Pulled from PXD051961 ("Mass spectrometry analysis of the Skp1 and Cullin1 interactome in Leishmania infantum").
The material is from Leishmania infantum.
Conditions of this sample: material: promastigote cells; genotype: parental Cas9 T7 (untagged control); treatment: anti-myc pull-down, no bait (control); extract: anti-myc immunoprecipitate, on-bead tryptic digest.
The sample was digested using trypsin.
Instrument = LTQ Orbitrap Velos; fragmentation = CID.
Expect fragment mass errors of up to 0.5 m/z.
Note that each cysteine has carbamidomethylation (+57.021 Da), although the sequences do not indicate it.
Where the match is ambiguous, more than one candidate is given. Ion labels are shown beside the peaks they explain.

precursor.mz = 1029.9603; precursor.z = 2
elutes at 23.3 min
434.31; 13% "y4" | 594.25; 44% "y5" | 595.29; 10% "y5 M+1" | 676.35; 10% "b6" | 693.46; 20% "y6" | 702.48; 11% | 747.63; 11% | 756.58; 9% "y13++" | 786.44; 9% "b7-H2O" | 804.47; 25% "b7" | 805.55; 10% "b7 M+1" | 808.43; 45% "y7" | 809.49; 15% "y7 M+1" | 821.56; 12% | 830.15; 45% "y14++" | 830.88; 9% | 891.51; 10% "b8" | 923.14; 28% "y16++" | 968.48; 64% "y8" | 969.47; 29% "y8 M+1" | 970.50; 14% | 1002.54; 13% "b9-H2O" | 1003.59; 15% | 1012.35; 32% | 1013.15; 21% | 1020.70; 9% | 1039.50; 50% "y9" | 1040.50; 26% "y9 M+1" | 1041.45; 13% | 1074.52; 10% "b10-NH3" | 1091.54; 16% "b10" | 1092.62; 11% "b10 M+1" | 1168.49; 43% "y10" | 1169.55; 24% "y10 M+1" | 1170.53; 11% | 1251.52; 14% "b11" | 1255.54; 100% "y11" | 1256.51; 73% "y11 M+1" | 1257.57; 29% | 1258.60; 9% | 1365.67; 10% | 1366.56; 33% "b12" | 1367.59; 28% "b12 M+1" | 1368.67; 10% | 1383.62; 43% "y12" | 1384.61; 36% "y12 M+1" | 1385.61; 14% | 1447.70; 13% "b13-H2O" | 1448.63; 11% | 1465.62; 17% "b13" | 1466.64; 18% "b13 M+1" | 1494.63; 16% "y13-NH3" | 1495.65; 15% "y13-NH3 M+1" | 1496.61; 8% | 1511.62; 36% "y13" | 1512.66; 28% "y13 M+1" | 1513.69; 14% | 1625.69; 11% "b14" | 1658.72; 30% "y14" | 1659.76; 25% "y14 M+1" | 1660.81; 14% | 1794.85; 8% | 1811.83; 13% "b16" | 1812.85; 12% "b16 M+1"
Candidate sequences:
1. VDSVFQQSEACDVCSVTK: confident
Chemical formula: C84H135N23O33S2 | Calculated mass: 2057.9034 Da | Error: +1.3 ppm | Share of listed intensity explained: 80% | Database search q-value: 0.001 | Neutral mass: 2057.906 Da